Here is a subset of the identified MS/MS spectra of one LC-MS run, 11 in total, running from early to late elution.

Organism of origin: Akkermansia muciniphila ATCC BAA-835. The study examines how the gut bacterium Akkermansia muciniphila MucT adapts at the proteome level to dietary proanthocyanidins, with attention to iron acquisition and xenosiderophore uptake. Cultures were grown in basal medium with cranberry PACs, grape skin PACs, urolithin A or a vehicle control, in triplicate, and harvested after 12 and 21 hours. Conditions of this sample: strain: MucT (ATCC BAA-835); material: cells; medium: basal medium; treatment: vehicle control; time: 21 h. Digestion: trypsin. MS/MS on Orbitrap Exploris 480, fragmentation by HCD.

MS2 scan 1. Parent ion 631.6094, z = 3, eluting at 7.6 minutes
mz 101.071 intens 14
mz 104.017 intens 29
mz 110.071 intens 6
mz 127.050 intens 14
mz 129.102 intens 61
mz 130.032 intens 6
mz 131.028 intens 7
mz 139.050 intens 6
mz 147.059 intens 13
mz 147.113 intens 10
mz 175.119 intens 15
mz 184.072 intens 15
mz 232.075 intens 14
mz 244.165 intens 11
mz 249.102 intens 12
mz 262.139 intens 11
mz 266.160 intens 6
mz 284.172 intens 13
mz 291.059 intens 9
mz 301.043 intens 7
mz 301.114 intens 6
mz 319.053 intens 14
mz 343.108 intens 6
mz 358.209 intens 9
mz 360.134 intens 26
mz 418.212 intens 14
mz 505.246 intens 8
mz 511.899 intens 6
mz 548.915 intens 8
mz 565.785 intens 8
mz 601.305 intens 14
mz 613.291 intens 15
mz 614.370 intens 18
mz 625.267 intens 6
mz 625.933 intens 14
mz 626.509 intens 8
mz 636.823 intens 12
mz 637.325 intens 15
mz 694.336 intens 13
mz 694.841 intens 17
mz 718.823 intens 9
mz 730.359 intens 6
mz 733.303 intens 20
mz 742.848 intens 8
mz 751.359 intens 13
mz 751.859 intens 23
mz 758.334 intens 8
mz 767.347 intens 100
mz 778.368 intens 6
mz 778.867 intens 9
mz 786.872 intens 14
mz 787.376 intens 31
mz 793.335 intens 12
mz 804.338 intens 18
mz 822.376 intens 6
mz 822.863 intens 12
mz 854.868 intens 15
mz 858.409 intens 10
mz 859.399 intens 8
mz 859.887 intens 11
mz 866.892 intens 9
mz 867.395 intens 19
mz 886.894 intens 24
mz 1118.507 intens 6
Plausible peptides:
1. GCGCANDAASGKMEEGKHK | 99%
Monoisotopic mass: 1891.7975 Da; Matched intensity: 31%; Bonds covered: 10 of 18; Organism: Akkermansia muciniphila
What each peak is: y1 147.113, y2 284.172, y7 858.409, y10 2+ 565.785, y11 2+ 601.305, y12 2+ 636.823, y13 2+ 694.336, y14 2+ 751.359, y15 2+ 786.872, y17 2+ 866.892, y1-H2O 129.102, y2-H2O 266.160, y14-NH3 2+ 742.848, y15-NH3 2+ 778.368, parent-NH3 3+ 625.933, immonium H 110.071, y12 2+ isotope 637.325, y13 2+ isotope 694.841, y14 2+ isotope 751.859, y15-NH3 2+ isotope 778.867

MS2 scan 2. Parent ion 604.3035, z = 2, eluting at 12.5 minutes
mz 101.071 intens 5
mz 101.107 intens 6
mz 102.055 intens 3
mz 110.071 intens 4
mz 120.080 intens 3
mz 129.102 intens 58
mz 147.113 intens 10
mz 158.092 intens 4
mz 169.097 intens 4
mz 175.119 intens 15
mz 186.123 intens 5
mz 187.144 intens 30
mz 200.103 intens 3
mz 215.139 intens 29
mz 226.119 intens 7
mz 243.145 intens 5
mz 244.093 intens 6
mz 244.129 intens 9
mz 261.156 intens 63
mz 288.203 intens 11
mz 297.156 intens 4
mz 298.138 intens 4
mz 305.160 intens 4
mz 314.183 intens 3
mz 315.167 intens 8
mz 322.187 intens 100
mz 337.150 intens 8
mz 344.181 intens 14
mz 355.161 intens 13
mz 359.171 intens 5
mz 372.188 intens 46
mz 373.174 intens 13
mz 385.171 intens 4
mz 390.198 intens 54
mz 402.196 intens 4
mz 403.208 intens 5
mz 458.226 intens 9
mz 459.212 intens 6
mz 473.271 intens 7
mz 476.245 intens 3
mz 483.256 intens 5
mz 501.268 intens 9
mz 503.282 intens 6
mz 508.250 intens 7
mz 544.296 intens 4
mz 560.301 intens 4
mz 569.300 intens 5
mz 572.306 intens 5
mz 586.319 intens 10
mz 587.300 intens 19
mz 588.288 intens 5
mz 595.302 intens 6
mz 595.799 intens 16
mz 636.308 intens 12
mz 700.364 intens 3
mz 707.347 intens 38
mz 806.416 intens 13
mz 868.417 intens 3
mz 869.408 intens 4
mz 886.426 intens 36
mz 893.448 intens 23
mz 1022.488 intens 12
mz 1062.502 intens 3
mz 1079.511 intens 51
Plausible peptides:
1. KGESVAQADFR | 90%
Monoisotopic mass: 1206.5993 Da; Matched intensity: 49%; Bonds covered: 9 of 10; Organism: Akkermansia muciniphila
What each peak is: y1 175.119, y2 322.187, y4 508.250, y5 636.308, y6 707.347, y7 806.416, y8 893.448, y9 1022.488, y10 1079.511, b2 186.123, b3 315.167, b4 402.196, b5 501.268, b6 572.306, b7 700.364, b9 886.426, y1-NH3 158.092, y2-NH3 305.160, b2-NH3 169.097, b3-H2O 297.156, b3-NH3 298.138, b4-NH3 385.171, b5-H2O 483.256, b9-H2O 868.417, b9-NH3 869.408, a1 101.107, a5 473.271, parent-H2O 2+ 595.302, parent-NH3 2+ 595.799, int. AQ 200.103, int. GESV 373.174, immonium Q 101.071, immonium E 102.055, immonium F 120.080

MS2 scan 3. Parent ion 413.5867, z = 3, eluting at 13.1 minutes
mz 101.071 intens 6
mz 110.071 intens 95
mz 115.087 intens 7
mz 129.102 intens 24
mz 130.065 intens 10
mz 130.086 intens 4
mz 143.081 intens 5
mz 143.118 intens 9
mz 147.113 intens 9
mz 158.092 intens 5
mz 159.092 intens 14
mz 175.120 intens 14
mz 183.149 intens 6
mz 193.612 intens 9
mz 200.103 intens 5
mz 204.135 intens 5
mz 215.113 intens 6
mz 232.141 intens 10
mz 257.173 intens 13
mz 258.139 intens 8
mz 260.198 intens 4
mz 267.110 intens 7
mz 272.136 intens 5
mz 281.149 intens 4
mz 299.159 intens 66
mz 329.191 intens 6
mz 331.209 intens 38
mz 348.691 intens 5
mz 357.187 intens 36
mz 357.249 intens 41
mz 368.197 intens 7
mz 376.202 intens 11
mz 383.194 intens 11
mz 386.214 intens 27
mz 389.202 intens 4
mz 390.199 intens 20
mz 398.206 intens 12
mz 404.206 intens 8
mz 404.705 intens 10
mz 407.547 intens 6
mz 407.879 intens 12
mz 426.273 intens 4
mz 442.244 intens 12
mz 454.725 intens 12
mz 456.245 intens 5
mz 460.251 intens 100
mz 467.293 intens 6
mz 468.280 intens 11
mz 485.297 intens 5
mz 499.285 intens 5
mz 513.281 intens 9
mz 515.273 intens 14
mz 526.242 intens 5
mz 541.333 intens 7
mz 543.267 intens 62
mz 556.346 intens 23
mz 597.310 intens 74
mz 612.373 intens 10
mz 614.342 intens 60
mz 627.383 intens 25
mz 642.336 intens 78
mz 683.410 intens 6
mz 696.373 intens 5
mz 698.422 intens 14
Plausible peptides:
1. LKEAVAAAQPLK | 90%
Monoisotopic mass: 1237.7394 Da; Matched intensity: 16%; Bonds covered: 7 of 11; Organism: Akkermansia muciniphila
What each peak is: y1 147.113, y2 260.198, y3 357.249, y5 556.346, y6 627.383, y7 698.422, y10 2+ 499.285, b5 541.333, b6 612.373, b7 683.410, y1-H2O 129.102, y1-NH3 130.086, y4-NH3 468.280, immonium Q 101.071
Probable co-eluting peptide: RAEWVHEVGR, 3+, precursor 413.55. Ions: y1 175.120, y2 232.141, y3 331.209, b3 357.187, y4 460.251, b4 543.267, y5 597.310, b5 642.336

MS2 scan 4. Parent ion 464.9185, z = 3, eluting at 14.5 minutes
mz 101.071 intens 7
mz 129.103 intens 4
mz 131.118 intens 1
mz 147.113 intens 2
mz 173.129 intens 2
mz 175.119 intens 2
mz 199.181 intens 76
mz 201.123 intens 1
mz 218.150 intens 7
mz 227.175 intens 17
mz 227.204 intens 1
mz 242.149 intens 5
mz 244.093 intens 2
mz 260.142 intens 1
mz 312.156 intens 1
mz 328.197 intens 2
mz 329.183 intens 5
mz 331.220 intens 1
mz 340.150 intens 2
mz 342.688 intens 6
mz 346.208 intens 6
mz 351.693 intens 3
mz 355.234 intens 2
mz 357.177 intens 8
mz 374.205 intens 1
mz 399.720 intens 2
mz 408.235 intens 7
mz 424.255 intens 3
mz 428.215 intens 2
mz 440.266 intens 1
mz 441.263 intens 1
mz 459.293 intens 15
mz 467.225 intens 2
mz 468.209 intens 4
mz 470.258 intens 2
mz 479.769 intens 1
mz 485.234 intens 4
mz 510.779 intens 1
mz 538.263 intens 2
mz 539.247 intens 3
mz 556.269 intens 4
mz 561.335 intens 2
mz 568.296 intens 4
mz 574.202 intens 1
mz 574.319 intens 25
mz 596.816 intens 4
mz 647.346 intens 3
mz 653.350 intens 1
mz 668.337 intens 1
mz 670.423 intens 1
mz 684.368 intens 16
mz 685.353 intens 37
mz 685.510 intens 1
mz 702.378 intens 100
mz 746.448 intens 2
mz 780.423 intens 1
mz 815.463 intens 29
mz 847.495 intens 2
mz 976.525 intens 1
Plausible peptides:
1. VTCLETGKSTVVR | 90%
Monoisotopic mass: 1391.7442 Da; Matched intensity: 5%; Bonds covered: 7 of 12; Organism: Akkermansia muciniphila
What each peak is: y1 175.119, y5 561.335, y7 746.448, y8 847.495, y8 2+ 424.255, y9 976.525, y11 2+ 596.816, y12 2+ 647.346, b2 201.123, y9-H2O 2+ 479.769, a2 173.129

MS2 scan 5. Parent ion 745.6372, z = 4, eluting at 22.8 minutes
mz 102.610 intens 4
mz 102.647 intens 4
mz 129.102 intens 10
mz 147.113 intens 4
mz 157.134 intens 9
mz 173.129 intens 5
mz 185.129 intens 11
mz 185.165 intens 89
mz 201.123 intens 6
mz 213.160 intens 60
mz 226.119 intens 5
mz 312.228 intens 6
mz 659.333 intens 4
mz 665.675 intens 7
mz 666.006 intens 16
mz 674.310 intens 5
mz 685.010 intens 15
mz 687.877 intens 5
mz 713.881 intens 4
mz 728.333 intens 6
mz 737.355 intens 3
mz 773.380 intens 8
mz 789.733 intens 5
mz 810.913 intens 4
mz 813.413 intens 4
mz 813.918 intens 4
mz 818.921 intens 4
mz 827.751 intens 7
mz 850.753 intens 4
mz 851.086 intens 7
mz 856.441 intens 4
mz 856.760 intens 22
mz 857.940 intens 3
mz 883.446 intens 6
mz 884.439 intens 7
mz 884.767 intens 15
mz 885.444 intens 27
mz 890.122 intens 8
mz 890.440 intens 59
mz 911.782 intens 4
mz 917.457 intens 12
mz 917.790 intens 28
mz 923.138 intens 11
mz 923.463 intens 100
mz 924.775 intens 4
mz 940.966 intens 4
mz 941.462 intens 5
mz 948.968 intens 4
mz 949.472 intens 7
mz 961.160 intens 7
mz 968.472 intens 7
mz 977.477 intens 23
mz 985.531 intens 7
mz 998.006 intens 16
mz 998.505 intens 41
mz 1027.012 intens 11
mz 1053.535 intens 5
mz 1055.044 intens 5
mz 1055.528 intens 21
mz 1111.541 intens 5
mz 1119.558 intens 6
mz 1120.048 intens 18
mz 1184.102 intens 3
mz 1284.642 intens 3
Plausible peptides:
1. VIVTSNKENPQGSAEIMKAYRESQTAK | 90%
Monoisotopic mass: 2978.5131 Da; Matched intensity: 37%; Bonds covered: 10 of 26; Organism: Akkermansia muciniphila
What each peak is: y1 147.113, y9 1053.535, y14 2+ 813.413, y16 2+ 885.444, y17 2+ 949.472, y18 2+ 998.006, y18 3+ 665.675, y19 2+ 1055.044, y20 2+ 1119.558, y24 3+ 890.122, y25 3+ 923.138, b2 213.160, b3 312.228, b9 985.531, y1-H2O 129.102, y2-NH3 201.123, y17-NH3 2+ 940.966, a2 185.165, y18 3+ isotope 666.006, y14 2+ isotope 813.918, y17-NH3 2+ isotope 941.462

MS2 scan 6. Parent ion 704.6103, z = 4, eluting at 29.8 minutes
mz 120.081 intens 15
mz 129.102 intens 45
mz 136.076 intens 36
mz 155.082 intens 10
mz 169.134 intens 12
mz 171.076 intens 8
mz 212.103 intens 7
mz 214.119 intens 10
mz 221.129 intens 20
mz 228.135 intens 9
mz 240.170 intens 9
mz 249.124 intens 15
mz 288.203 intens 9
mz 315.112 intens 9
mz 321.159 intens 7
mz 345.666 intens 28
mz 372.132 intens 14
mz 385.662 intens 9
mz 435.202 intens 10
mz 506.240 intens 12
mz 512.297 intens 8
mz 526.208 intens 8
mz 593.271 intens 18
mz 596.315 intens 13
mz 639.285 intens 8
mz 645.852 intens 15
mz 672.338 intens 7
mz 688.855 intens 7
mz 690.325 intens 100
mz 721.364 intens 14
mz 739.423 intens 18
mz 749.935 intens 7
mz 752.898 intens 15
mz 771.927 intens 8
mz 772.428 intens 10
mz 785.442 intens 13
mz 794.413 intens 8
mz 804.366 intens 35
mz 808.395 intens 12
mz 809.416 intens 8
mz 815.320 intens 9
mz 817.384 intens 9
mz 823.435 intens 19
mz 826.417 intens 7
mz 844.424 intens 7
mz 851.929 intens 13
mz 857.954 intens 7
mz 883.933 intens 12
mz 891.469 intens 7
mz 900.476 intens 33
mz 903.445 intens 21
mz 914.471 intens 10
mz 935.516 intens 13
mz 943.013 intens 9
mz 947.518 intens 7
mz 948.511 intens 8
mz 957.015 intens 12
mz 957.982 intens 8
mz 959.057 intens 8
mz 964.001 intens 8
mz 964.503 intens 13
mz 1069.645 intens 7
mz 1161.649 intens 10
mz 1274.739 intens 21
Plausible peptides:
1. RLQNLNYFDM[Oxidation]VDVAQVGSTRPGYR | 90%
Monoisotopic mass: 2814.3871 Da; Matched intensity: 21%; Bonds covered: 7 of 23; Organism: Akkermansia muciniphila
What each peak is: y11 2+ 596.315, y12 2+ 645.852, y14 2+ 752.898, y15 2+ 826.417, y16 2+ 883.933, b4 512.297, b6 739.423, y2-NH3 321.159, y15-CH4SO 2+ 794.413, y16-CH4SO 2+ 851.929, b15-H2O 2+ 903.445, immonium F 120.081, immonium Y 136.076

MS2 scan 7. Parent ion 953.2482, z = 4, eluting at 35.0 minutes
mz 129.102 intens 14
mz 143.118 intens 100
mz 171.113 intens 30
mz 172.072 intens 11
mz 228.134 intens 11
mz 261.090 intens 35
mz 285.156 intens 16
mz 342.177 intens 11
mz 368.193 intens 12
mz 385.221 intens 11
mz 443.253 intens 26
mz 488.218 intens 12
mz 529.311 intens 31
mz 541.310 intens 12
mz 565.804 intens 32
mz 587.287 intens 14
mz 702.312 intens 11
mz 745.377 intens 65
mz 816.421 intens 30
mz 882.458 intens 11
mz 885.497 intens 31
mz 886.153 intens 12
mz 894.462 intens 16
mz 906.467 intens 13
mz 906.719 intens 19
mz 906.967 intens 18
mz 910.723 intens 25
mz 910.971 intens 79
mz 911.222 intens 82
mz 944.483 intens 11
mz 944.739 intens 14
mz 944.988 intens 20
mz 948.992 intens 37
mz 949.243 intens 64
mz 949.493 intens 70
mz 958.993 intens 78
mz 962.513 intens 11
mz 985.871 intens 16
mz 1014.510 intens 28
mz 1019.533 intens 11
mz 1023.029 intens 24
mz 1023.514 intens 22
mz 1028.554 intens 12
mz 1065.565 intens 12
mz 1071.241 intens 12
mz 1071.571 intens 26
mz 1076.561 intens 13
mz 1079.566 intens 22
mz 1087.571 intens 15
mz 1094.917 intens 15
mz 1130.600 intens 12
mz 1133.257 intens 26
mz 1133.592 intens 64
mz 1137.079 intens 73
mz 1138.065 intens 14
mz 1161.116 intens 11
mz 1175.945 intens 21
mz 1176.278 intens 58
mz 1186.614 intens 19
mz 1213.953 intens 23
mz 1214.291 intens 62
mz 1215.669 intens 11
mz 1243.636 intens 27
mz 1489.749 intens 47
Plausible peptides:
1. GINGADAQEALDRVGITVNKNAIPFDTGSPMKPSGIR | 90%
Monoisotopic mass: 3808.9530 Da; Matched intensity: 63%; Bonds covered: 12 of 36; Organism: Akkermansia muciniphila
What each peak is: y5 529.311, y8 885.497, y8 2+ 443.253, y11 1130.600, y11 2+ 565.804, y14 1489.749, y14 2+ 745.377, y17 2+ 894.462, y29 3+ 1028.554, y30 3+ 1071.241, y31 3+ 1094.917, y32 3+ 1133.257, y34 3+ 1175.945, y35 3+ 1213.953, y35 4+ 910.723, b2 171.113, b3 285.156, b4 342.177, b23 2+ 1161.116, y18-H2O 2+ 949.493, b18-NH3 2+ 882.458, a2 143.118, parent-NH3 4+ 948.992, int. LDR 385.221, y35 4+ isotope 910.971, y35 4+ 2nd isotope 911.222, parent-NH3 4+ isotope 949.243, y30 3+ isotope 1071.571, y32 3+ isotope 1133.592, y34 3+ isotope 1176.278, y35 3+ isotope 1214.291
Probable co-eluting peptide: MEINVDIQPDCTATLKASIPAETTAAR, 3+, precursor 953.81. Ions: b2 261.090, b4 488.218, b5 587.287, b6 702.312, y8 816.421, y11 1087.571, y12 1215.669

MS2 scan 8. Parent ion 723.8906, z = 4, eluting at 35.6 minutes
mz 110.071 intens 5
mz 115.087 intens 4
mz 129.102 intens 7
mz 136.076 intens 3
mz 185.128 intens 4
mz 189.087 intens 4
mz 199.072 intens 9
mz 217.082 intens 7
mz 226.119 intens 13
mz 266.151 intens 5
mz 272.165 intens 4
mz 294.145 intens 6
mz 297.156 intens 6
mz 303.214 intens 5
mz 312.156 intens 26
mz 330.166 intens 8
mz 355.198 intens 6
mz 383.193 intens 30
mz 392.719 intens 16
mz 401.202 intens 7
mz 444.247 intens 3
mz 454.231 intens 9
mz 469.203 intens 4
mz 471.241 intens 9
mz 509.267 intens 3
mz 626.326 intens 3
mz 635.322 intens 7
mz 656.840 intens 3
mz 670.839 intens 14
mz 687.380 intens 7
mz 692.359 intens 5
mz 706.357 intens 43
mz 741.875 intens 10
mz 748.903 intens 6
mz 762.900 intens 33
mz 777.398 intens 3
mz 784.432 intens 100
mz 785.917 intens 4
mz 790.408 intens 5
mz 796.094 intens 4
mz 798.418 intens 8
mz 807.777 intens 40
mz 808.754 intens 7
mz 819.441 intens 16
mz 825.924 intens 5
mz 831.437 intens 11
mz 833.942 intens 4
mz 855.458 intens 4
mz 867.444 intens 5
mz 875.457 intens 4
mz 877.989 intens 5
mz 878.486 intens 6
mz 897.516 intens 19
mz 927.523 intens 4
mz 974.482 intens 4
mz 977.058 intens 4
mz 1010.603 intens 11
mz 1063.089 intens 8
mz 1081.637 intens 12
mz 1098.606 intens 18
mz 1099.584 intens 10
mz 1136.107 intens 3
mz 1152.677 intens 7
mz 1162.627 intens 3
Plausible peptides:
1. ESLAAPQAGDVVHQLSHAAIIPSSLQPR | 99%
Monoisotopic mass: 2891.5254 Da; Matched intensity: 58%; Bonds covered: 16 of 27; Organism: Akkermansia muciniphila
What each peak is: y6 687.380, y7 784.432, y7 2+ 392.719, y8 897.516, y9 1010.603, y10 1081.637, y11 1152.677, y16 2+ 877.989, y17 2+ 927.523, y18 2+ 977.058, y20 2+ 1063.089, y21 2+ 1098.606, y22 2+ 1162.627, y23 3+ 807.777, b2 217.082, b3 330.166, b4 401.202, b2-H2O 199.072, b3-H2O 312.156, b4-H2O 383.193, b5-H2O 454.231, a2 189.087, int. LA 185.128, int. PQ 226.119, int. APQ 297.156, int. PQAGD 469.203, immonium H 110.071, y16 2+ isotope 878.486

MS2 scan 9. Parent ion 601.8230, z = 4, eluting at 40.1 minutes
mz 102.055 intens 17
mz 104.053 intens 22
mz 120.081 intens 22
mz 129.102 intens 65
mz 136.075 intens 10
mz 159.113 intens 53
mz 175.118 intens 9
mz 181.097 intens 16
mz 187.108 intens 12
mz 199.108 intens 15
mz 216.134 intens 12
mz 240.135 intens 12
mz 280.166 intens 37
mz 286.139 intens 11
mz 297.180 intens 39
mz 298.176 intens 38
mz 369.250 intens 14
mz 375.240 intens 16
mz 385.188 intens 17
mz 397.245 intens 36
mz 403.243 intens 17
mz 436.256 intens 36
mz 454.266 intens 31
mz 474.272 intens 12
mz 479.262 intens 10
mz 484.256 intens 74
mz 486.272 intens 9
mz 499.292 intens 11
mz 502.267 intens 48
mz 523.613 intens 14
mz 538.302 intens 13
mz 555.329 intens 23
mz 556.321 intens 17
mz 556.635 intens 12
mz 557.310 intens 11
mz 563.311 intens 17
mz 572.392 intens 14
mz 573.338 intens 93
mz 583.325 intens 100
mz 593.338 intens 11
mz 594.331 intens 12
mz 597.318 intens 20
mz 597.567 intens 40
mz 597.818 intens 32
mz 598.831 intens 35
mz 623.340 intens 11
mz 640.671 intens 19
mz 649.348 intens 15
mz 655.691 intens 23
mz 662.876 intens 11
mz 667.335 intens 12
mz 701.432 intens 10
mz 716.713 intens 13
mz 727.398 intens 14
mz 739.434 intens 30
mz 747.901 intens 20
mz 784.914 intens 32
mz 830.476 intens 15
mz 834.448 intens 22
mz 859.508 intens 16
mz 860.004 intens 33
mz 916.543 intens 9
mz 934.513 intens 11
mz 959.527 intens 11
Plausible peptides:
1. QKLDFRALVDQMEEEGKLVR | 90%
Monoisotopic mass: 2403.2580 Da; Matched intensity: 19%; Bonds covered: 8 of 19; Organism: Akkermansia muciniphila
What each peak is: y1 175.118, y5 572.392, y6 701.432, y7 830.476, y8 959.527, y11 2+ 667.335, y16 3+ 640.671, y18 3+ 716.713, b2-NH3 240.135, b2-H2O 2+ 120.081, b11-NH3 2+ 649.348, parent-H2O 4+ 597.318, parent-NH3 4+ 597.567, immonium E 102.055, immonium M 104.053, parent-NH3 4+ isotope 597.818

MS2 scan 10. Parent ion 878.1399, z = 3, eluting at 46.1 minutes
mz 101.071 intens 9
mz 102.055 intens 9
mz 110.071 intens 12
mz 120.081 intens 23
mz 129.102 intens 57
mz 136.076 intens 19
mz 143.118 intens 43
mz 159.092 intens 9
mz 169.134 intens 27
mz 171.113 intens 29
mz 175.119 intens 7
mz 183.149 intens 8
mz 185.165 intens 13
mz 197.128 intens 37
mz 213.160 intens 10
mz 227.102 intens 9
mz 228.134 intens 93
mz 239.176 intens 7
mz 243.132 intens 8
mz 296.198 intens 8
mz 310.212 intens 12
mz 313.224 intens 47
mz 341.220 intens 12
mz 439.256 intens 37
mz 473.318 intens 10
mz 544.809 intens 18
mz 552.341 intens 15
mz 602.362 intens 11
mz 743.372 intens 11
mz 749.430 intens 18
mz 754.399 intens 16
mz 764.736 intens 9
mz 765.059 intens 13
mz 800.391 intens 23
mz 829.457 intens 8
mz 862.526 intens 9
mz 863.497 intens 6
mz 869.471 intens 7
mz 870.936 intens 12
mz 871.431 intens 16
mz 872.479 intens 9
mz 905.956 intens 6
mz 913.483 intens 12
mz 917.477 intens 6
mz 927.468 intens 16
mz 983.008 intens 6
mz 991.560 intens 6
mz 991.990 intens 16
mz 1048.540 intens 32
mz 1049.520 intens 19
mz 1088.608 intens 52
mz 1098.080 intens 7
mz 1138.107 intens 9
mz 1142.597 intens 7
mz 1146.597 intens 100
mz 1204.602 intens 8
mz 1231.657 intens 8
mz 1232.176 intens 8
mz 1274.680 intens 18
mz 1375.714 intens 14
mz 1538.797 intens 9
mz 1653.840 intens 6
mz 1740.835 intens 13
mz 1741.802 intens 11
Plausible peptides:
1. GLGLPVIEISDYTGEPELFEGRLK | 99%
Monoisotopic mass: 2631.3796 Da; Matched intensity: 78%; Bonds covered: 18 of 23; Organism: Akkermansia muciniphila
What each peak is: y4 473.318, y5 602.362, y6 749.430, y7 862.526, y8 991.560, y9 1088.608, y9 2+ 544.809, y11 1274.680, y12 1375.714, y13 1538.797, y14 1653.840, y15 1740.835, y15 2+ 870.936, y16 2+ 927.468, y17 2+ 991.990, y18 2+ 1048.540, y19 2+ 1098.080, y20 2+ 1146.597, y22 2+ 1231.657, b2 171.113, b3 228.134, b4 341.220, y1-H2O 129.102, a2 143.118, a4 313.224, int. PV-CO 169.134, int. VI-CO 185.165, int. PV 197.128, int. VI 213.160, int. EP 227.102, int. IE 243.132, int. LPV 310.212, int. PVIE 439.256, int. PVIEI 552.341, immonium E 102.055, immonium F 120.081, immonium Y 136.076, y15 2+ isotope 871.431

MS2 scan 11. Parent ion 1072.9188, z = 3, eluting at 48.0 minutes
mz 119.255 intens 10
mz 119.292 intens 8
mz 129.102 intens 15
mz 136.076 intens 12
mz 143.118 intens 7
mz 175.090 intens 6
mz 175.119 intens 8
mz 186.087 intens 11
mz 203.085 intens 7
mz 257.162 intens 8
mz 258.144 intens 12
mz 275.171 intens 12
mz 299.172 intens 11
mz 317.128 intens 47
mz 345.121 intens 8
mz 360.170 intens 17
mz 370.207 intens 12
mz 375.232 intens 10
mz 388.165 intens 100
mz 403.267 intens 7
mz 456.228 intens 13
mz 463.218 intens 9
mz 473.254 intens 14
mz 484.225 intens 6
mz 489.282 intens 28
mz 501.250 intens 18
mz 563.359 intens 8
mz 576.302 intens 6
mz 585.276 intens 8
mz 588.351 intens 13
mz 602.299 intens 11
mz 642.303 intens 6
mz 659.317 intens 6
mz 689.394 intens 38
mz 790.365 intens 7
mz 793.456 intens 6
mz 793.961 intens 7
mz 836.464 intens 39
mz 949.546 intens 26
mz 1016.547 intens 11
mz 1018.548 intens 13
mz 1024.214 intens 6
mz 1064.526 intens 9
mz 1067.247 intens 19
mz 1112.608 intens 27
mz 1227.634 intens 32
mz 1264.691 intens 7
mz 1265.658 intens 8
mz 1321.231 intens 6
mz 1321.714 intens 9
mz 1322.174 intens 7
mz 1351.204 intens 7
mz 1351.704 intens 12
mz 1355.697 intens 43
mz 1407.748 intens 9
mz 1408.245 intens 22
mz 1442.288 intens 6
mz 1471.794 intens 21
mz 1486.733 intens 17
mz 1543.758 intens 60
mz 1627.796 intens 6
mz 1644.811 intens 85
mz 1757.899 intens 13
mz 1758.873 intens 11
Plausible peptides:
1. GIYELLDINDTLRDMITDRAPSVVLKQK | 90%
Monoisotopic mass: 3215.7224 Da; Matched intensity: 24%; Bonds covered: 9 of 27; Organism: Akkermansia muciniphila
What each peak is: y2 275.171, y3 403.267, y10 2+ 563.359, y14 2+ 793.456, y22 2+ 1264.691, y23 2+ 1321.231, y25 2+ 1442.288, b4 463.218, b5 576.302, b6 689.394, b24 2+ 1351.204, b25 2+ 1407.748, b26 2+ 1471.794, y1-H2O 129.102, y2-H2O 257.162, y2-NH3 258.144, a2 143.118, parent-NH3 3+ 1067.247, immonium Y 136.076, y14 2+ isotope 793.961, b24 2+ isotope 1351.704, b25 2+ isotope 1408.245
Probable co-eluting peptide: AMNAITGMQDYLFTVNSIR, 2+, precursor 1073.03. Ions: y1 175.119, b2 203.085, b3 317.128, b4 388.165, y4 489.282, b5 501.250, y5 588.351, b6 602.299, b7 659.317, b8 790.365, y7 836.464, y8 949.546, y9 1112.608, y10 1227.634, y11 1355.697, y12 1486.733, y13 1543.758, y14 1644.811, y15 1757.899